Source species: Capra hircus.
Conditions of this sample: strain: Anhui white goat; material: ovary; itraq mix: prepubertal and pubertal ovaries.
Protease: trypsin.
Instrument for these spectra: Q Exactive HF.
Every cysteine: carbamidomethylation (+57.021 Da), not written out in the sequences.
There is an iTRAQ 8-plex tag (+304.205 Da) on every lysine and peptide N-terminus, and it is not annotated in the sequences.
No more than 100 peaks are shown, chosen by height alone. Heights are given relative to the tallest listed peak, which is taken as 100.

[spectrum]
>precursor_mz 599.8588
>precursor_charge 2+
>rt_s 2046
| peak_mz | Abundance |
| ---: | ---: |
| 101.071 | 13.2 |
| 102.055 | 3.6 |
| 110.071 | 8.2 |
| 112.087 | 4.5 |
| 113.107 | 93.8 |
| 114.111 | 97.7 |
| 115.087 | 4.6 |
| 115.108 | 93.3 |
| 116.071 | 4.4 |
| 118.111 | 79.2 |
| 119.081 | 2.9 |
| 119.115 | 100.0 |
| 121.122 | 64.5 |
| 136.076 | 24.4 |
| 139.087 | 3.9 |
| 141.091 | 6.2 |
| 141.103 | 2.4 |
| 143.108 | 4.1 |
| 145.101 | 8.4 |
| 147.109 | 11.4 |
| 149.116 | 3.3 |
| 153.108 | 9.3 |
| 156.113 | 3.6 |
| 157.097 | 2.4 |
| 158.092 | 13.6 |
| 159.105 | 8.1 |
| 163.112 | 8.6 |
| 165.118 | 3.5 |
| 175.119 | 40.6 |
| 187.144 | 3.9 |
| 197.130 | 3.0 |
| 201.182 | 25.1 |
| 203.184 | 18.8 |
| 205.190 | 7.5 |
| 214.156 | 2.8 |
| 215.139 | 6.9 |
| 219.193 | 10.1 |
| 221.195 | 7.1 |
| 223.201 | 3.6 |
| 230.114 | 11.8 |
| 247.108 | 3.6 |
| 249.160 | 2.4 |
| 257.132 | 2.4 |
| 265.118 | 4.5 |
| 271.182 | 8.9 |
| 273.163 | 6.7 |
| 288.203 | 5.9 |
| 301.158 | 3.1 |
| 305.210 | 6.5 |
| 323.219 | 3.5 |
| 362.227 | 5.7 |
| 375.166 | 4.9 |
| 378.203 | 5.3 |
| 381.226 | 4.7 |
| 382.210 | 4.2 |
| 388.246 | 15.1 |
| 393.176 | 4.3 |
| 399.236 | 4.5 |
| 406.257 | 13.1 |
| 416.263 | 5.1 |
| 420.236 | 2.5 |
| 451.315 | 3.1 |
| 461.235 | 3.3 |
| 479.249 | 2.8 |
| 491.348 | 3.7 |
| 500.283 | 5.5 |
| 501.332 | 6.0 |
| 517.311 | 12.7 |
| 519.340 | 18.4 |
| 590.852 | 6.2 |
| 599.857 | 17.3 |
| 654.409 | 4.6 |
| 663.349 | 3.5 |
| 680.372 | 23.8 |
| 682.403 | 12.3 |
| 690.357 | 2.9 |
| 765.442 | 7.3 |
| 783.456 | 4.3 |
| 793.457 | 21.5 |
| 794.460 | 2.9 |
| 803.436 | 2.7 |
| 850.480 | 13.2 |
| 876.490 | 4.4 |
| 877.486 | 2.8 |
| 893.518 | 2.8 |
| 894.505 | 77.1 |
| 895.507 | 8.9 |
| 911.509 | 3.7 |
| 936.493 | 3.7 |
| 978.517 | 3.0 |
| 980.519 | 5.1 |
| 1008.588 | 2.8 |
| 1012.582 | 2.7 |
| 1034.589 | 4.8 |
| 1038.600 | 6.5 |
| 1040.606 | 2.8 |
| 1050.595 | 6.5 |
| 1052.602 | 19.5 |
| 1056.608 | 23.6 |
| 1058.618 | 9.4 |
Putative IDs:
#1 TLYTQIR 99%
Modifications: only the fixed ones
Monoisotopic mass: 1197.7024 Da
Precursor error: +0.5 ppm
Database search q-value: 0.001
Peak labels:
imm(Q) 101.071
imm(R-17) 112.087
tag reporter 113.107
tag reporter 114.111
tag reporter 115.108
tag reporter 118.111
tag reporter 119.115
tag reporter 121.122
imm(Y) 136.076
y1-17 158.092
y1 175.119
int(TQ) 230.114
int(YT-18) 247.108
int(YT) 265.118
y2 288.203
intact tag 305.210
int(YTQ-18) 375.166
int(LYT) 378.203
int(YTQ) 393.176
y3-17 399.236
b1 406.257
y3 416.263
a2 491.348
y4-17 500.283
b2-18 501.332
y4 517.311
b2 519.340
p-18^2 590.852
p^2 599.857
a3 654.409
y5-17 663.349
y5 680.372
b3 682.403
b4-18 765.442
b4 783.456
y6 793.457
y6+i 794.460
b5-18 893.518
b5 911.509